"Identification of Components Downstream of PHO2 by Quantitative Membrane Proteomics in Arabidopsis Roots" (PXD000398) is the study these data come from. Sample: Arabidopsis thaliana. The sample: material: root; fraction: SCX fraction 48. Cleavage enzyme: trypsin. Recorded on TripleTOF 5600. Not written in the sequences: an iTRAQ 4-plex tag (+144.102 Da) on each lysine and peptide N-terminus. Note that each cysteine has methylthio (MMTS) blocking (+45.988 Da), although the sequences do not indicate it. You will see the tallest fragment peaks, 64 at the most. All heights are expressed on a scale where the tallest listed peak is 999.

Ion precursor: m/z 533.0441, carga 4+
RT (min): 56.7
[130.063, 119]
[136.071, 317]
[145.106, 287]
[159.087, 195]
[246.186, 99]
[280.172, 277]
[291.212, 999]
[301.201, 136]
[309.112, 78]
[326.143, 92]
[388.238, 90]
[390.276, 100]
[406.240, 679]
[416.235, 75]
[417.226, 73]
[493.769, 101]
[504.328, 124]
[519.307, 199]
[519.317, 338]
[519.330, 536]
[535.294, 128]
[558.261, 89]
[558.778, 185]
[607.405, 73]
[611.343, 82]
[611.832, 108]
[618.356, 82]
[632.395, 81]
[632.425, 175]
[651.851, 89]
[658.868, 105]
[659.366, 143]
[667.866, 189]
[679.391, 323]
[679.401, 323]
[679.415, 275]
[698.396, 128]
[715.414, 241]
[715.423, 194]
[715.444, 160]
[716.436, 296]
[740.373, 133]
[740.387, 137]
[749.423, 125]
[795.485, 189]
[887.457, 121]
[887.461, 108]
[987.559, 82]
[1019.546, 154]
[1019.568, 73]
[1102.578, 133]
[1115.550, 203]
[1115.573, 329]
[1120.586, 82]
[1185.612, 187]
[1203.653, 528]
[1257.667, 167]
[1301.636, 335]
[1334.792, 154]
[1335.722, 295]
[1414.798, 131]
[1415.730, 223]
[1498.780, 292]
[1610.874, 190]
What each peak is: y1+ 291.212, y2+ 406.240, y3+ 519.330, y5+ 795.485, b3+ 679.401, b6+ 1019.546, b7+ 1120.586, b9++ 667.866, b11+ 1610.874, y2-H2O+ 388.238, y10-H2O+ 1335.722, b7-H2O+ 1102.578, b9-H2O++ 658.868, b10-H2O++ 740.387, b9-H2O++ isotope 659.366
Best candidate: FKDPENTTLYILDK (high, 90%)
Explained intensity: 33%
Bonds covered: 7 of 13
Precursor neutral mass: 2128.147 Da
Order not shown by the fragments: F1-D3, P4-N6, T8-L9, Y10-I11